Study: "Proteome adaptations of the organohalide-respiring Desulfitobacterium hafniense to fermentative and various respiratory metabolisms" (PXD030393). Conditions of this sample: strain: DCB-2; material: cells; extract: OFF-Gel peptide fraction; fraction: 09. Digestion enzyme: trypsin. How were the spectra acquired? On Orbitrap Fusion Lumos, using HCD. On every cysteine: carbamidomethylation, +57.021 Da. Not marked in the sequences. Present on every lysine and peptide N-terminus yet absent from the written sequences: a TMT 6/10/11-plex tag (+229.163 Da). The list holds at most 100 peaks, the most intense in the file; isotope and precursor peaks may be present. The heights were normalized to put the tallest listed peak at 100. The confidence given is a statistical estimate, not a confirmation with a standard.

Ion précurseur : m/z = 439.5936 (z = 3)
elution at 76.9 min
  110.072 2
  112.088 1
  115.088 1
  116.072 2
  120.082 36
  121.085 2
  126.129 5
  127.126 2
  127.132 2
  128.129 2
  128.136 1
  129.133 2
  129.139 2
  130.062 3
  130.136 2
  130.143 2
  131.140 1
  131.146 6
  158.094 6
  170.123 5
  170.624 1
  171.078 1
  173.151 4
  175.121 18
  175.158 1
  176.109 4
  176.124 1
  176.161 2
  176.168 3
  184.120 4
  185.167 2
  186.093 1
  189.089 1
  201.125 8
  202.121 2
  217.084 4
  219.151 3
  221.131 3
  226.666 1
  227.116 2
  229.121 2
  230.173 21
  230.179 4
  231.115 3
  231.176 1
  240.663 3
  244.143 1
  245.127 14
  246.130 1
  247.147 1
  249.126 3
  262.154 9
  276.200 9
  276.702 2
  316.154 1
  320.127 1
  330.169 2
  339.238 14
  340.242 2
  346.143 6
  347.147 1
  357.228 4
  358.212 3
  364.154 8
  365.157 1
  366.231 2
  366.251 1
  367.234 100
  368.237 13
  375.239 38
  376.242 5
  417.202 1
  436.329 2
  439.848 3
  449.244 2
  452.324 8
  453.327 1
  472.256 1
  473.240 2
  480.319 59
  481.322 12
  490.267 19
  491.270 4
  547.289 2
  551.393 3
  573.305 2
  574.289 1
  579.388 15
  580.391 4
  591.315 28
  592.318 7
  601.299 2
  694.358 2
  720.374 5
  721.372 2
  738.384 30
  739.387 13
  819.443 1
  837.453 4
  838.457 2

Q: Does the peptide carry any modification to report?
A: No modifications to list.

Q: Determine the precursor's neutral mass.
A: Neutral mass = 3 × (m/z − 1.00728) = 1315.759 Da.

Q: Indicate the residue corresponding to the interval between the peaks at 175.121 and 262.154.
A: Peak-to-peak difference 87.033; matches serine (S), residue mass 87.032.

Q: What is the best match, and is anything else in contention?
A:
  HLVFTDISR 0.99

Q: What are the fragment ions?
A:
367.234  b1
480.319  b2
375.239  y3
120.082  imm F
738.384  y6
591.315  y5
230.173  whole tag
490.267  y4
175.121  y1
579.388  b3
339.238  a1
245.127  y2-NH3
739.387  y6 M+1
368.237  b1 M+1
481.322  b2 M+1
262.154  y2
452.324  a2
364.154  int. FTD
201.125  int. IS
592.318  y5 M+1
346.143  int. FTD-H2O
158.094  y1-NH3
131.146  reporter ion
376.242  y3 M+1
720.374  y6-H2O
126.129  reporter ion
184.120  b1²⁺
491.270  y4 M+1
580.391  b3 M+1
837.453  y7
357.228  y3-H2O
217.084  int. TD
221.131  int. FT-CO
358.212  y3-NH3
240.663  b2²⁺
231.115  int. FT-H2O
249.126  int. FT
551.393  a3
219.151  int. VF-CO
473.240  y4-NH3
121.085  imm F M+1
573.305  y5-H2O
721.372  y6-H2O M+1
129.139  reporter ion
229.121  int. DI
127.132  reporter ion
838.457  y7 M+1
130.143  reporter ion
128.129  reporter ion
330.169  int. TDI
340.242  a1 M+1
110.072  imm H
129.133  reporter ion
130.136  reporter ion
127.126  reporter ion
365.157  int. FTD M+1
453.327  a2 M+1
131.140  reporter ion
128.136  reporter ion
112.088  imm R-NH3
231.176  whole tag M+1
189.089  int. TD-CO
246.130  y2-NH3 M+1
244.143  y2-H2O
472.256  y4-H2O
316.154  int. DIS
247.147  int. VF
176.124  y1 M+1
417.202  int. TDIS
819.443  y7-H2O
574.289  y5-NH3
347.147  int. FTD-H2O M+1

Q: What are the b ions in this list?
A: b1, b2 and b3.

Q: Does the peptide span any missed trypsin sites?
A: No site was missed.